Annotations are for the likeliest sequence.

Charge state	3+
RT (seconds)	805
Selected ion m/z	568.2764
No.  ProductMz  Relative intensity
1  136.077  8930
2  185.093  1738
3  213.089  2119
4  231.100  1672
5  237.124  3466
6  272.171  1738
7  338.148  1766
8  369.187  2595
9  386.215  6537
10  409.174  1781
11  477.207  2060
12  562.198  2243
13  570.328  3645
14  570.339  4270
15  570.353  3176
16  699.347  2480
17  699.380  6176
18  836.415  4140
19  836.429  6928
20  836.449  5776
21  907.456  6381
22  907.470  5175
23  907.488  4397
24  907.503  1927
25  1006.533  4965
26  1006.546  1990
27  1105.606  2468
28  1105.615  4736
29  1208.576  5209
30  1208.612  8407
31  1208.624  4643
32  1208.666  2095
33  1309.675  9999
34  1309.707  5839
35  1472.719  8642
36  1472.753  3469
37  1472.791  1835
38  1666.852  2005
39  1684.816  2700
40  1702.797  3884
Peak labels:
136.077	Y immonium
213.089	b2-H2O
231.100	b2
338.148	int(AHE)
369.187	y3-NH3
386.215	y3
477.207	b4-H2O
570.339	y5
699.380	y6
836.429	y7
907.470	y8
1006.546	y9
1105.615	y10
1208.624	y11
1309.675	y12
1472.719	y13
Potential peptides:
- ETYTCVVAHEALPNR, probability 0.99
Elemental formula: C73H115N21O24S
Theoretical neutral mass: 1701.8145 Da
Mass error: -4.2 ppm
Matched intensity: 48%
Bonds covered: 10 of 14
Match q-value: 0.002
Order taken from the database: E1-T2, A11-L12, P13-R15

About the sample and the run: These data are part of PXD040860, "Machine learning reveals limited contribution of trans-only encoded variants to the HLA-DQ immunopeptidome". The sample was prepared from Homo sapiens. Conditions of this sample: run type: fraction series; strain: IHW09072; material: HLA-homozygous B lymphoblastoid cells; medium: RPMI with 15% fetal bovine serum and sodium pyruvate; extract: HLA-DQ-bound peptides (SPVL3 antibody affinity eluate); fraction: RP-HPLC fraction 19. Enzyme: none (no digestion step). Note that the instrument was TripleTOF 5600.